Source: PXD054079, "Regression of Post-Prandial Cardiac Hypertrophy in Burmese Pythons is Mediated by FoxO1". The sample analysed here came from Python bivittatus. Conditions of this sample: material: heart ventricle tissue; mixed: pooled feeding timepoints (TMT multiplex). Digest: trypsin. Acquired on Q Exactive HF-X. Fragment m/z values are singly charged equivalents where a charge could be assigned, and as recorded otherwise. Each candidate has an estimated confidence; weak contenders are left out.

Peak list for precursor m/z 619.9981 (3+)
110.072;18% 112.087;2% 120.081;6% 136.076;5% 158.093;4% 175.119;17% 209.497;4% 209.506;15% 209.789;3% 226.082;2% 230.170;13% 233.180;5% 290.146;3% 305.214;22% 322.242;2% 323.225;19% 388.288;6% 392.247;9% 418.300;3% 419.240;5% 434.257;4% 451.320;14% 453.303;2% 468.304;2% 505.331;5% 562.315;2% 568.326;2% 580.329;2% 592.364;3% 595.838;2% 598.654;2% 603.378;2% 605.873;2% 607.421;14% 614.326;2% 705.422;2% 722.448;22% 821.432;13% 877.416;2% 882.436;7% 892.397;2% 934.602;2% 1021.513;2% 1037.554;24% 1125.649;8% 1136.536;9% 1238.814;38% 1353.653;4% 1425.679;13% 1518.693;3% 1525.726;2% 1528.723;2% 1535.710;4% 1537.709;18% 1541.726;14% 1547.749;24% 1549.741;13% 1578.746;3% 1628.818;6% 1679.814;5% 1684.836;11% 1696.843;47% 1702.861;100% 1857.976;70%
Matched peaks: 451.320 = y1 +K(tmtpro), 607.421 = y2 +R, 722.448 = y3 +D, 419.240 = y4²⁺ +D, 1037.554 = y6 +AE, 1353.653 = y9 +SND, 392.247 = b1 +(tmtpro)-S, 505.331 = b2 +L, 592.364 = b3 +S, 821.432 = b5 +ND, 1021.513 = b7 +AE, 1136.536 = b8 +D, 705.422 = y3-NH3, 614.326 = parent-NH3³⁺, 1857.976 = parent, 112.087 = immonium R-NH3, 305.214 = intact tag
Sequences that fit:
- (tmtpro)-SLSNDAEDDRK(tmtpro), probability 0.99
Mods: a TMTpro tag on the N-terminus and a TMTpro tag on K11
Calculated mass: 1856.9725 Da
Backbone bonds with an ion: 8 of 10